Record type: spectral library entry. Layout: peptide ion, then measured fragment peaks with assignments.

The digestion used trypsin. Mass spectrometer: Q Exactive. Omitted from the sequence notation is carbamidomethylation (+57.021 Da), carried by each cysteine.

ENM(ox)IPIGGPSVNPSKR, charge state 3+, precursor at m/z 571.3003
110.071	12	?
120.081	5	?
124.113	3	?
129.103	4	?
129.670	2	?
136.076	3	?
141.102	3	?
157.098	2	?
166.053	5	?
169.133	15	?
175.119	17	y1
181.060	3	?
183.150	43	int(IP-CO)
199.071	3	?
208.072	9	?
211.144	9	int(IP)
226.083	4	b2-H2O
233.133	24	int(M(ox)I-CO)
244.093	9	b2
261.126	4	int(M(ox)I)
262.087	5	int(NM(ox))
264.666	2	?
276.879	2	?
281.125	9	int(NPS-H2O)
286.188	3	y2-NH3
296.828	2	?
299.135	3	int(NPS)
325.187	2	int(PIGG)
327.129	4	b3-CH4SO
373.118	42	b3-H2O
374.214	6	?
377.183	5	?
391.127	15	b3
395.194	3	?
441.183	3	?
442.754	4	y8²⁺
471.257	6	y9²⁺
487.299	18	y4
521.289	3	?
556.309	6	y11²⁺
561.311	5	?
601.341	16	y5
604.321	3	?
675.359	5	?
700.412	5	y6
762.380	4	?
787.435	10	y7
884.489	18	y8
942.511	3	?
959.464	4	?
998.542	100	y10
1030.274	4	?
1111.610	10	y11
1139.615	38	?
1208.665	22	y12
1505.591	4	?
Confidence: almost certain

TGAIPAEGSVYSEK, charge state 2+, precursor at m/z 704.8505
115.819	1	?
120.784	1	?
129.102	8	y1-H2O
130.086	3	y1-NH3
136.075	3	imm(Y)
141.102	13	int(PA-CO)
147.112	9	y1
157.133	8	?
159.076	74	b2
169.097	10	int(PA)
172.804	1	?
185.091	16	?
201.122	5	?
226.118	2	?
229.118	6	?
230.113	100	b3
250.645	1	?
260.196	2	?
261.155	5	?
298.139	10	int(PAE)
315.201	13	?
327.165	2	?
337.147	2	?
345.175	2	y3-H2O
349.806	2	?
355.160	9	int(PAEG)
363.186	7	y3
407.153	2	?
424.182	7	?
442.193	6	int(PAEGS)
445.189	3	?
513.268	4	?
523.250	7	?
526.252	17	y4
533.754	8	y10²⁺
541.258	4	int(PAEGSV)
625.315	2	y5
676.330	3	?
712.349	3	y6
769.366	11	y7
874.837	2	?
898.404	12	y8
969.446	16	y9
1041.977	2	?
1066.503	45	y10
1113.835	3	?
1157.107	3	?
1327.520	3	?
Confidence: almost certain